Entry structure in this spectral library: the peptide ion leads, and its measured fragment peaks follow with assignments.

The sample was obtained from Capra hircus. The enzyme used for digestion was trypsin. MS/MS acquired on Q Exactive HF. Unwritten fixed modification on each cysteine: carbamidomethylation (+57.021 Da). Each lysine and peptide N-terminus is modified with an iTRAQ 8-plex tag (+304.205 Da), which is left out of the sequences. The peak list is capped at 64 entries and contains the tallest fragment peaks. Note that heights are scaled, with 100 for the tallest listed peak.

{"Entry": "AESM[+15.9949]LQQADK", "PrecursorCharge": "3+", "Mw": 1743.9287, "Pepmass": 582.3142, "ms2": [[101.071, 44, "Q immonium"], [110.071, 36], [129.102, 18], [130.086, 9], [131.118, 11], [136.076, 15], [139.086, 11], [141.092, 16], [141.104, 15], [143.103, 13], [145.100, 54], [147.109, 37], [149.117, 12], [153.066, 21], [153.108, 13], [159.105, 8], [160.088, 12], [163.096, 10], [163.111, 23], [175.120, 16], [188.111, 8], [190.151, 11], [191.106, 24], [201.181, 100], [203.184, 59], [205.191, 33], [215.120, 9], [219.193, 86], [221.194, 47], [223.202, 28], [227.421, 22], [229.118, 9], [233.132, 24], [235.075, 9], [287.658, 25], [305.211, 37, "intact tag"], [323.220, 21], [360.154, 10], [361.178, 10], [364.174, 11], [371.722, 20], [376.245, 56, "b1"], [391.254, 9], [403.239, 12], [438.742, 8], [451.315, 85, "y1"], [458.753, 11], [459.287, 8], [505.289, 51, "b2"], [566.340, 31, "y2"], [574.312, 67, "b3-18"], [592.323, 44, "b3"], [598.369, 8], [637.378, 31, "y3"], [657.346, 13], [675.354, 39, "b4-64"], [721.348, 14, "b4-18"], [739.359, 74, "b4"], [748.428, 10], [765.423, 11], [788.448, 11], [852.437, 12, "b5"], [980.492, 9, "b6"], [1676.790, 10]]}
Probability correct: 99%

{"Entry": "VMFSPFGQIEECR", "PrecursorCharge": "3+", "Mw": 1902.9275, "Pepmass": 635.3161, "ms2": [[102.055, 4, "E immonium"], [104.052, 15, "M immonium"], [110.071, 9], [112.088, 5, "R-17 immonium"], [129.066, 5], [133.043, 6, "C(cam) immonium"], [136.075, 4], [141.092, 5], [143.103, 4], [145.101, 10], [147.109, 13], [149.117, 7], [153.110, 5], [157.097, 4, "internal-SP-28"], [158.093, 10, "y1-17"], [169.062, 5], [171.146, 5], [175.120, 22, "y1"], [185.091, 4, "internal-SP"], [186.088, 13, "internal-GQ"], [197.130, 4], [201.183, 9], [203.182, 4], [205.191, 7], [217.107, 4], [217.134, 32, "internal-PF-28"], [227.417, 8], [241.081, 4], [243.133, 7, "internal-IE"], [245.129, 12, "internal-PF"], [254.151, 4], [299.173, 4, "internal-GQI"], [302.147, 7], [305.207, 17], [314.150, 4, "internal-FSP-18"], [318.123, 17, "y2-17"], [319.175, 6], [332.159, 4, "internal-FSP"], [335.149, 34, "y2"], [336.157, 4], [348.139, 11], [376.281, 15, "a1"], [403.278, 5], [404.277, 100, "b1"], [429.154, 4], [430.207, 7, "internal-PFGQ"], [464.192, 15, "y3"], [507.323, 13, "a2"], [535.317, 67, "b2"], [575.225, 4, "y4-18"], [593.234, 31, "y4"], [654.390, 11, "a3"], [682.393, 21, "b3"], [706.319, 27, "y5"], [741.421, 7], [742.435, 4], [751.406, 29, "b4-18"], [769.420, 20, "b4"], [817.355, 5, "y6-17"], [834.387, 8, "y6"], [874.375, 5, "y7-17"], [891.401, 38, "y7"], [1038.467, 20, "y8"], [1135.516, 11, "y9"]]}
Probability correct: 99%

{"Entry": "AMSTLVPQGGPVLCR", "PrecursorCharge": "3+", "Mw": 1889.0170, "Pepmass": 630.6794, "ms2": [[101.071, 6, "Q immonium"], [102.055, 6], [104.053, 41, "M immonium"], [110.071, 35], [136.076, 20], [139.087, 10], [141.092, 12], [143.108, 8], [145.101, 15], [147.109, 25], [149.117, 8], [159.104, 9], [163.111, 10], [165.117, 6], [169.134, 10], [173.128, 16], [175.119, 21, "y1"], [198.125, 7], [201.124, 8], [201.182, 25], [203.184, 17], [205.191, 11], [219.192, 21], [221.195, 13], [223.200, 6], [226.119, 10], [246.156, 8], [305.208, 17], [319.189, 6], [323.218, 7], [362.232, 9], [376.244, 37, "b1"], [404.277, 9], [418.293, 7], [440.278, 64], [451.312, 11], [491.273, 25], [492.261, 6, "y9^2"], [507.288, 14, "b2"], [554.320, 20], [562.315, 10], [576.301, 12, "b3-18"], [582.310, 15], [594.321, 9, "b3"], [644.357, 7, "y5"], [651.347, 7], [659.340, 8], [667.396, 11], [669.350, 11], [677.342, 100], [695.368, 25, "b4"], [697.343, 17], [748.374, 54], [758.397, 28, "y7"], [782.433, 8], [790.440, 8, "b5-18"], [808.456, 14, "b5"], [851.424, 6], [869.436, 11, "y8-17"], [879.420, 9], [886.454, 12, "y8"], [948.438, 14], [966.462, 9], [983.515, 40, "y9"]]}
Probability correct: 99%

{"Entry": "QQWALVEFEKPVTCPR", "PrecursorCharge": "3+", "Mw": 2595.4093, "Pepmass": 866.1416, "ms2": [[102.056, 12, "E immonium"], [138.681, 10], [141.093, 11], [142.507, 12], [145.100, 18], [147.109, 32], [159.092, 25, "W immonium"], [161.783, 11], [170.996, 12], [171.028, 11], [171.119, 14], [171.162, 11], [175.121, 13, "y1"], [201.182, 43], [203.184, 27], [205.190, 16], [219.191, 39], [221.194, 25], [227.421, 29], [255.146, 15, "y2-17"], [276.783, 12], [305.210, 16, "intact tag"], [426.181, 14], [433.266, 59, "b1"], [497.214, 12], [533.248, 14, "y4"], [561.327, 43, "b2"], [671.328, 14], [719.403, 17, "y9^2"], [729.376, 100, "y6"], [730.369, 17, "b3-17"], [813.006, 12], [818.446, 40, "b4"], [838.465, 13, "internal-EFEK"], [931.525, 37, "b5"], [1566.791, 15]]}
Probability correct: 99%

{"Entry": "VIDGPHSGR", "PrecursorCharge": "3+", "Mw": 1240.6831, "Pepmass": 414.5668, "ms2": [[110.071, 100, "H immonium"], [110.214, 5], [112.087, 11, "R-17 immonium"], [127.086, 28], [128.062, 7], [139.086, 16], [141.093, 19], [143.109, 8], [145.100, 26], [147.110, 28], [149.117, 10], [153.108, 93], [157.097, 9], [158.094, 10, "y1-17"], [159.104, 17], [163.097, 13], [163.112, 18], [166.062, 7], [166.102, 6], [171.241, 6], [171.284, 11], [175.119, 31, "y1"], [201.182, 23], [203.184, 19], [205.190, 12], [207.125, 8, "internal-PH-28"], [215.115, 7, "y2-17"], [219.192, 12], [219.616, 15, "y4-18^2"], [221.194, 8], [223.201, 9], [225.098, 10, "internal-HS"], [226.119, 8], [227.430, 13], [228.620, 46, "y4^2"], [232.141, 11, "y2"], [235.118, 7, "internal-PH"], [239.115, 11], [274.128, 12], [277.147, 12, "y5^2"], [288.136, 8], [292.140, 6, "internal-GPH"], [304.224, 17], [305.208, 34], [305.656, 18, "y6^2"], [319.172, 59, "y3"], [323.219, 10], [362.231, 25], [374.228, 7], [376.281, 19, "a1"], [383.467, 6], [404.276, 99, "b1"], [419.252, 29], [439.206, 11, "y4-17"], [456.231, 56, "y4"], [517.364, 7, "b2"], [553.289, 12, "y5"], [603.337, 14], [610.306, 45, "y6"], [632.389, 9, "b3"], [688.400, 8], [689.414, 10, "b4"], [725.334, 15, "y7"], [978.469, 6]]}
Probability correct: 99%